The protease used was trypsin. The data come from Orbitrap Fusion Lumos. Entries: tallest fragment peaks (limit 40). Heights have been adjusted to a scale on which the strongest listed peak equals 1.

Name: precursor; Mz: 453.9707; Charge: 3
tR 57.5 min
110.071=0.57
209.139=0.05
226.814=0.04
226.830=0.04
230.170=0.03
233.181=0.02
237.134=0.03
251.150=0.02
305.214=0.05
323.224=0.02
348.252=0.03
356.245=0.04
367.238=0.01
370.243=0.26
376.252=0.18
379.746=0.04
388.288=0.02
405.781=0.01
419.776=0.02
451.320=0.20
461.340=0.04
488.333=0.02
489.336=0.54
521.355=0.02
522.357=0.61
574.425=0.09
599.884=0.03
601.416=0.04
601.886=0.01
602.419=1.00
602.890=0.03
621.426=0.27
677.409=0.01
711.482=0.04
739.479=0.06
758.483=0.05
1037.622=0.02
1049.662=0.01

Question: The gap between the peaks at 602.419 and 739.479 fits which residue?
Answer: Taking the difference yields 137.060, in agreement with histidine (H), residue mass 137.059.

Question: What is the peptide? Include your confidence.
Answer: [TMTpro]-ALLHVAK[TMTpro] (confident)

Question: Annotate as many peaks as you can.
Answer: 110.071 [immonium H], 209.139 [int HV-CO], 237.134 [int HV], 251.150 [int LH], 305.214 [tag ion], 370.243 [b4++], 376.252 [b1], 379.746 [y4++], 419.776 [b5++], 451.320 [y1], 461.340 [a2], 489.336 [b2], 522.357 [y2], 574.425 [a3], 602.419 [b3], 621.426 [y3], 711.482 [a4], 739.479 [b4], 758.483 [y4]

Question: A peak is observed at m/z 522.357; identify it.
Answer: The peak at m/z 522.357 comes from y2, that is, the last 2 residues (AK), charge 1+.